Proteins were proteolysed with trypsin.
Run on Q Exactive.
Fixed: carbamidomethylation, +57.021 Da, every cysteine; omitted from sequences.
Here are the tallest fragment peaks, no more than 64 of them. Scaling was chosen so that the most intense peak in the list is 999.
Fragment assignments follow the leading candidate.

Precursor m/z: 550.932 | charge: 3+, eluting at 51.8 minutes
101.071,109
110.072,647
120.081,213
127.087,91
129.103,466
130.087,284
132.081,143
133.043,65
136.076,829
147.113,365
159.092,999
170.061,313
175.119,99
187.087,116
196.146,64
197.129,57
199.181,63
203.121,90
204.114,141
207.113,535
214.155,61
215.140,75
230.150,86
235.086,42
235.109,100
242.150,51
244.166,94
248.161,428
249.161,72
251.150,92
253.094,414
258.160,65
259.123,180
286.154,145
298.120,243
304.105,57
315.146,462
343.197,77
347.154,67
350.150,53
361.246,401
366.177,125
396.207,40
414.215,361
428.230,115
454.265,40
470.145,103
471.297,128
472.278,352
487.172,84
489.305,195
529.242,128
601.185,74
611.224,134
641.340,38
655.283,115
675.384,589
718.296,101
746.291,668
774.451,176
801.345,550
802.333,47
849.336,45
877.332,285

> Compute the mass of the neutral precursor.
1649.774 Da, where the mass equals 3 times (m/z − 1.00728).

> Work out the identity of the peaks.
147.113 y(1) +K; 248.161 y(2) +T; 361.246 y(3) +L; 489.305 y(4) +Q; 675.384 y(5) +W; 774.451 y(6) +V; 414.215 b(3) +YLH; 529.242 b(4) +D; 746.291 b(6) +CG; 877.332 b(7) +M; 129.103 y(1)-H2O; 130.087 y(1)-NH3; 230.150 y(2)-H2O; 471.297 y(4)-H2O; 472.278 y(4)-NH3; 396.207 b(3)-H2O; 249.161 a(2); 718.296 a(6); 849.336 a(7); 197.129 int LT-H2O; 214.155 int QL-CO; 215.140 int LT; 242.150 int QL; 251.150 int LH; 253.094 int HD; 258.160 int VW-CO; 286.154 int VW; 315.146 int WQ; 343.197 int QLT; 366.177 int LHD; 428.230 int WQL; 470.145 int HDCG; 101.071 imm(Q); 110.072 imm(H); 133.043 imm(C(cam)); 136.076 imm(Y); 159.092 imm(W)

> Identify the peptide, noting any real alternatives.
YLHDCGMVWQLTK (confidence 0.99)

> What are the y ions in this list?
y1, y2, y3, y4, y5 and y6.

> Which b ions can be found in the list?
b3, b4, b6 and b7.